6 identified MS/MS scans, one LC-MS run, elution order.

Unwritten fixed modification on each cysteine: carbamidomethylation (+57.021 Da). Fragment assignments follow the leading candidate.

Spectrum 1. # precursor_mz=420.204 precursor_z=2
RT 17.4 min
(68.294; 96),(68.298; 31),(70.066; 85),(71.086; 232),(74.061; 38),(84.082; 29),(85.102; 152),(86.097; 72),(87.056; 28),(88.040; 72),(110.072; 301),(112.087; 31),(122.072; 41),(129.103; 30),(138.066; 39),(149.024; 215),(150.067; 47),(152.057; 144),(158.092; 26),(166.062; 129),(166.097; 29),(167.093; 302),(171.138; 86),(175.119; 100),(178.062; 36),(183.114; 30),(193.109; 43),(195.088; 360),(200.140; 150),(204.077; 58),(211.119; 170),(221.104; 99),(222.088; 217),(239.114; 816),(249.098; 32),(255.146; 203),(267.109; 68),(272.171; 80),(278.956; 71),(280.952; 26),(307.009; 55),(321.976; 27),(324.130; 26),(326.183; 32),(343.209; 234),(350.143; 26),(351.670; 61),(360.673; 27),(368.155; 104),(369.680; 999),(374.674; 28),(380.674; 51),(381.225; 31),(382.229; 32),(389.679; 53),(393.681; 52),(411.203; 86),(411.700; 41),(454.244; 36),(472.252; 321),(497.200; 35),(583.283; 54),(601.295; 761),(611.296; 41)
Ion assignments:
  175.12 y1 +R
  272.17 y2 +P
  343.21 y3 +A
  472.25 y4 +E
  601.30 y5 +E
  369.68 y6^2+ +H
  239.11 b2 +TH
  368.16 b3 +E
  497.20 b4 +E
  158.09 y1-17
  255.15 y2-17
  326.18 y3-17
  454.24 y4-18
  583.28 y5-18
  360.67 y6-18^2+
  221.10 b2-18
  350.14 b3-18
  74.06 a1
  211.12 a2
  411.20 prec-18^2+
  249.10 int. HE-18
  267.11 int. HE
  70.07 imm(P)
  110.07 imm(H)
  112.09 imm(R-17)
What it could be:
* THEEAPR (99%)
Chemical formula: C34H54N12O13
Calculated mass: 838.3933 Da
Matched intensity: 59%
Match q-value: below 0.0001
Observed mass: 838.393 Da

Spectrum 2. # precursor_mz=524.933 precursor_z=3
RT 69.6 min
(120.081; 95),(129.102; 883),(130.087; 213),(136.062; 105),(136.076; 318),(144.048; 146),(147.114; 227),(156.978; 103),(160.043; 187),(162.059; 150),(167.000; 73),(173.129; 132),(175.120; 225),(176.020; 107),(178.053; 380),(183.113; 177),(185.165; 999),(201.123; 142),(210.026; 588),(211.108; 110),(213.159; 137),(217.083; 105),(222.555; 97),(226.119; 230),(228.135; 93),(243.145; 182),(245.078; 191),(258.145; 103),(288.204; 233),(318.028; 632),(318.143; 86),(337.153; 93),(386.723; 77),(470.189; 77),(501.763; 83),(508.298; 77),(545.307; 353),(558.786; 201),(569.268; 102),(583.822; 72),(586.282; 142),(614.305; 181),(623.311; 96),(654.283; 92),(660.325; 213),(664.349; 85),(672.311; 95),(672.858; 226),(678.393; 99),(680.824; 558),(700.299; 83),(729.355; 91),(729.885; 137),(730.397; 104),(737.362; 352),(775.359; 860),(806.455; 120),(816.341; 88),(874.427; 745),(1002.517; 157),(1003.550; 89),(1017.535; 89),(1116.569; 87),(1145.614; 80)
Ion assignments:
  175.12 y1 +R
  288.20 y2 +L
  545.31 y4 +QE
  660.33 y5 +D
  775.36 y6 +D
  874.43 y7 +V
  1002.52 y8 +K
  501.76 y8^2+
  1116.57 y9 +N
  558.79 y9^2+
  623.31 y10^2+ +E
  680.82 y11^2+ +D
  737.36 y12^2+ +L
  213.16 b2 +VL
  614.31 y10-18^2+
  672.31 y11-17^2+
  185.17 a2
  217.08 int. DE-28
  243.15 int. NK
  245.08 int. DE
What it could be:
* VLDENKVDDQELR (99%)
Chemical formula: C65H109N19O26
Calculated mass: 1571.7791 Da
Matched intensity: 45%
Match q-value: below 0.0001
Observed mass: 1571.777 Da

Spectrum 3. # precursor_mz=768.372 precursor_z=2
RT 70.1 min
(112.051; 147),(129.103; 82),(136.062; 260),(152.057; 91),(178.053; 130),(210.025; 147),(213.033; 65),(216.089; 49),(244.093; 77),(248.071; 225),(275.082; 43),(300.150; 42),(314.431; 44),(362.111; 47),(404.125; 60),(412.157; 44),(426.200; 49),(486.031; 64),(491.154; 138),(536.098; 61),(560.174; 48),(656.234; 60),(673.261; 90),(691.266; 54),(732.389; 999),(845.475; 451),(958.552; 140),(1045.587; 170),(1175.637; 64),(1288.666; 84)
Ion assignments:
  732.39 y8
  845.48 y9 +I
  958.55 y10 +I
  1045.59 y11 +S
  1288.67 y13 +NE
  248.07 b2 +SC
  362.11 b3 +N
  491.15 b4 +E
  691.27 b6 +SI
  129.10 y1-18
  560.17 b5-18
  673.26 b6-18
  244.09 int. NE
  275.08 int. CN
  404.13 int. CNE
What it could be:
* SCNESIIPTSTGAAK (90%)
Chemical formula: C62H106N18O25S
Calculated mass: 1534.7297 Da
Matched intensity: 67%
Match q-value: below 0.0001
Observed mass: 1534.729 Da

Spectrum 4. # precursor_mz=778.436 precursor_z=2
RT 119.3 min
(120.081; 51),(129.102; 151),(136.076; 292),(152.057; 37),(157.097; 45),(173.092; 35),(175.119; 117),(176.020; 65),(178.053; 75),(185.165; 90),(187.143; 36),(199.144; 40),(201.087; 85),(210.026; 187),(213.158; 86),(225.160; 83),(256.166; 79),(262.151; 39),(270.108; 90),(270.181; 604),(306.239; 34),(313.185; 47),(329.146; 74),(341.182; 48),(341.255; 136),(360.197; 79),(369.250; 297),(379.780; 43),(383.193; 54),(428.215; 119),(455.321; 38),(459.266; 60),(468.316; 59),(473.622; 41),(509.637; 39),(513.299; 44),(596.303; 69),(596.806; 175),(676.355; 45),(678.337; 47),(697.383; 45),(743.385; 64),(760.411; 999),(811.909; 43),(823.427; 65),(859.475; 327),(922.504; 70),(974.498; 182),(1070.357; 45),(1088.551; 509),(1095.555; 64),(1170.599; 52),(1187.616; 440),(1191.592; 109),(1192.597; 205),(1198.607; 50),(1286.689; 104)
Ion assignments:
  175.12 y1 +R
  360.20 y3 +AN
  459.27 y4 +V
  760.41 y7 +PGF
  859.48 y8 +V
  974.50 y9 +D
  1088.55 y10 +N
  1187.62 y11 +V
  1286.69 y12 +V
  157.10 b2 +GV
  270.18 b3 +I
  369.25 b4 +V
  468.32 b5 +V
  697.38 b7 +ND
  743.39 y7-17
  1170.60 y11-17
  129.10 a2
  341.26 a4
  185.17 int. VI-28
  199.14 int. VV
  213.16 int. VI
  313.19 int. VVN
  329.15 int. VND
  428.22 int. VVND
  120.08 imm(F)
What it could be:
* GVIVVNDVPGFVANR (99%)
Chemical formula: C70H114N20O20
Calculated mass: 1554.8518 Da
Matched intensity: 66%
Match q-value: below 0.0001
Observed mass: 1554.857 Da

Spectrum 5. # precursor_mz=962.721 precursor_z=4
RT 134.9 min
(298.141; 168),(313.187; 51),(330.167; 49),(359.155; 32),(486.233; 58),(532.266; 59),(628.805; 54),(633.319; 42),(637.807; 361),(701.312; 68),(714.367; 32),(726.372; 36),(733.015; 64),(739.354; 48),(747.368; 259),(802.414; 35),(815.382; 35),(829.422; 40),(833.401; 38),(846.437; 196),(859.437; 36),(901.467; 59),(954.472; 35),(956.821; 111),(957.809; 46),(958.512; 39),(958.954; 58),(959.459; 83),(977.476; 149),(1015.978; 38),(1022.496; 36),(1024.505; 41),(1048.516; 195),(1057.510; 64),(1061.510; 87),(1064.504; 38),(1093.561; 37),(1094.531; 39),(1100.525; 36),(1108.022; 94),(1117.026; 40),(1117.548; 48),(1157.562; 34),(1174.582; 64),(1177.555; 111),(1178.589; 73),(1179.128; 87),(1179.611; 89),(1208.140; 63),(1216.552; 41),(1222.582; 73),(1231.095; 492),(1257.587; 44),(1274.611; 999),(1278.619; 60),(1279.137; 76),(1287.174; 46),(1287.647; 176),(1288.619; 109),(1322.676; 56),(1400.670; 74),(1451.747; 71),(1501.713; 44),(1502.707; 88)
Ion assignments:
  532.27 y4
  633.32 y5 +T
  747.37 y6 +N
  846.44 y7 +V
  977.48 y8 +M
  1048.52 y9 +A
  1177.56 y10 +E
  1274.61 y11 +P
  637.81 y11^2+
  1502.71 y13 +DI
  359.16 b4
  701.31 b7 +ENV
  1216.55 b11
  1400.67 b13 +AI
  1501.71 b14 +T
  958.95 b18^2+
  1015.98 b19^2+ +N
  1117.03 b21^2+ +TT
  1231.10 b23^2+ +ID
  1287.65 b24^2+ +I
  957.81 b27^3+ +PEA
  959.46 y8-18
  1257.59 y11-17
  628.81 y11-18^2+
  1057.51 b20-18^2+
  1108.02 b21-18^2+
  1222.58 b23-17^2+
  1278.62 b24-18^2+
  298.14 int. PEA
  330.17 int. TID
What it could be:
* ATDAENVEKEEAITKATDNTTIDIPEAMVNTELDR (90%)
Chemical formula: C159H263N43O65S
Calculated mass: 3846.8317 Da
Matched intensity: 70%
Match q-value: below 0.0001
Observed mass: 3846.855 Da

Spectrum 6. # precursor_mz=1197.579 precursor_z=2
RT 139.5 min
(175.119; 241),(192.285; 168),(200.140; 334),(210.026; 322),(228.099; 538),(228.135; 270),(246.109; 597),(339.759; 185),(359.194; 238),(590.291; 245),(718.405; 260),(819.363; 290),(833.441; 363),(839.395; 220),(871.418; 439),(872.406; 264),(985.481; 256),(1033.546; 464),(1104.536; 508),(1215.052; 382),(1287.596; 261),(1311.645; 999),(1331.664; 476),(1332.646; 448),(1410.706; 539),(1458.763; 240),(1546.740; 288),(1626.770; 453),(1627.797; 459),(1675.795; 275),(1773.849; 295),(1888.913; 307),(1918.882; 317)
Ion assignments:
  718.41 y7
  833.44 y8 +D
  1033.55 y10 +SI
  1311.65 y12 +YD
  1410.71 y13 +V
  1626.77 y15 +SE
  1773.85 y16 +F
  1888.91 y17 +D
  246.11 b3 +SSA
  359.19 b4 +L
  200.14 y2-18
  228.10 b3-18
What it could be:
* SSALFDFSEVYDSIDSTQLAAK (90%)
Chemical formula: C106H160N24O39
Calculated mass: 2393.1275 Da
Matched intensity: 45%
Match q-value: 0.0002
Observed mass: 2393.143 Da

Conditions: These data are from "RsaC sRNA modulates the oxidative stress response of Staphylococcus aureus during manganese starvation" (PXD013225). The sample analysed here came from Staphylococcus aureus. Recorded for this sample: material: cytoplasmic proteins; method: label-free nanoLC-MS/MS. Digestion: trypsin.